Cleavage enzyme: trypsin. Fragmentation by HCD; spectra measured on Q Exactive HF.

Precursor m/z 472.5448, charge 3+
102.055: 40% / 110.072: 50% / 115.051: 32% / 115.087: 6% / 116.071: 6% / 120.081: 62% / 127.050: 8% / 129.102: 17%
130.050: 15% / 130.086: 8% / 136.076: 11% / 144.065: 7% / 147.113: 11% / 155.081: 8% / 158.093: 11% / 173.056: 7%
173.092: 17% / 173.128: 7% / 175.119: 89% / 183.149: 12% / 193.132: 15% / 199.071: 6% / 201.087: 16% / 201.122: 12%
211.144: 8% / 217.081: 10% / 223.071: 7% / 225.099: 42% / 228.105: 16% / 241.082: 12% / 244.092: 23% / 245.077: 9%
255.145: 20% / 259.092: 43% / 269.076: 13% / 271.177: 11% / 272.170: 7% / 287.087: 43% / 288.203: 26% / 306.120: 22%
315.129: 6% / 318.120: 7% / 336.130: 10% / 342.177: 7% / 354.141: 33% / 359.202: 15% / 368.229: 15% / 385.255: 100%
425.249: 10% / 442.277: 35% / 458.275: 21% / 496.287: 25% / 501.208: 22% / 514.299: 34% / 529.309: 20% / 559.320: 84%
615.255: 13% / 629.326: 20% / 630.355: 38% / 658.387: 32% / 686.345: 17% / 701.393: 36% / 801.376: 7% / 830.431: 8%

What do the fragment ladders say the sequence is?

Charge 3+ and m/z 472.5448 put the neutral mass of the precursor at 1414.613 Da.

y series read C-terminus first; origin at water plus a proton (19.018):
y1 175.119: +156.101 = R
y2 288.203: +113.084 = L/I
y3 385.255: +97.052 = P
y4 514.299: +129.044 = E
y5 629.326: +115.027 = D
y6 686.345: +57.019 = G
y7 801.376: +115.031 = D
MH+ exceeds the last y ion by 614.24, corresponding to a gap (residues unknown)

Starting from a proton (1.007), the b series reads from the N-terminus:
b2 225.099: +224.092 = a gap (could be H + S, in either order)
b3 354.141: +129.042 = E
b4 501.208: +147.067 = F
b5 615.255: +114.047 = N

Sequence with mass gaps: (224.092 Da)EFNDGDEPLR. Any L could be I.

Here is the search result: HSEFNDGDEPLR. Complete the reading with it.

224.092: HS, 224.091 by calculation
Peptide mass: 1414.611 Da (calculated).

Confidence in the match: 0.99
Peak labels: y1 175.12, y2 288.20, y3 385.26, y3++ 193.13, y4 514.30, y5 629.33, y6 686.35, y7 801.38, b2 225.10, b3 354.14, b4 501.21, b5 615.26, y1-NH3 158.09, y2-NH3 271.18, y3-NH3 368.23, y4-H2O 496.29, b3-H2O 336.13, internal-DG 173.06, internal-PL-CO 183.15, internal-SE-H2O 199.07, internal-PL 211.14, internal-SE 217.08, internal-DE 245.08, imm E 102.06, imm H 110.07, imm F 120.08